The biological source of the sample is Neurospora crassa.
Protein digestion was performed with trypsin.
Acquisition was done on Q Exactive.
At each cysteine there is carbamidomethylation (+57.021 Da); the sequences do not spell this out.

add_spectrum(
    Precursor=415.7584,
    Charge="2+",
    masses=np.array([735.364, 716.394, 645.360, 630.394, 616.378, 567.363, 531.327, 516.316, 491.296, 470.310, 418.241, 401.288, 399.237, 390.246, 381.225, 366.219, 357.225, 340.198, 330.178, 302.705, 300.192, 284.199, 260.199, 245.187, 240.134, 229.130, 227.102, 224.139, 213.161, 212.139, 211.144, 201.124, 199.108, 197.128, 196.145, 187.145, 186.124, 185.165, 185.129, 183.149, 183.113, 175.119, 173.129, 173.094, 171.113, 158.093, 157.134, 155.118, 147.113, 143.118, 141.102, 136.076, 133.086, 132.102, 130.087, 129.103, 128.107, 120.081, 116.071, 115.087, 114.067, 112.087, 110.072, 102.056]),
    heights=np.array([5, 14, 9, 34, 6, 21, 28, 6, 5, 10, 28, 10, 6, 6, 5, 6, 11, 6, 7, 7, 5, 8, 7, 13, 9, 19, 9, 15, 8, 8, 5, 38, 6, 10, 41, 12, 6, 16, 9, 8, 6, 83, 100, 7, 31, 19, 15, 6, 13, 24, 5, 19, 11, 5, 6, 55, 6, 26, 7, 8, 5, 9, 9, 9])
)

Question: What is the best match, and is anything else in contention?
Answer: SIVLATAR [0.95]

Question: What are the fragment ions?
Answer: Imm-R-NH3 = 112.087, y1-NH3 = 158.093, a2 = 173.129, y1 = 175.119, b2-H2O = 183.113, b2 = 201.124, y2-NH3 = 229.130, int. VLA = 284.199, b3 = 300.192, y3-NH3 = 330.178, y4 = 418.241, y5 = 531.327, y6 = 630.394

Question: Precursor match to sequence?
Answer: The m/z should be 415.7584 in theory, so the error is +0.1 ppm.

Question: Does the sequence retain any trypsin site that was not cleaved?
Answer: The peptide contains none.

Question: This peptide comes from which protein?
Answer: Small ribosomal subunit protein mS42 (rsm26, Q7S2H6), residues 98 to 105.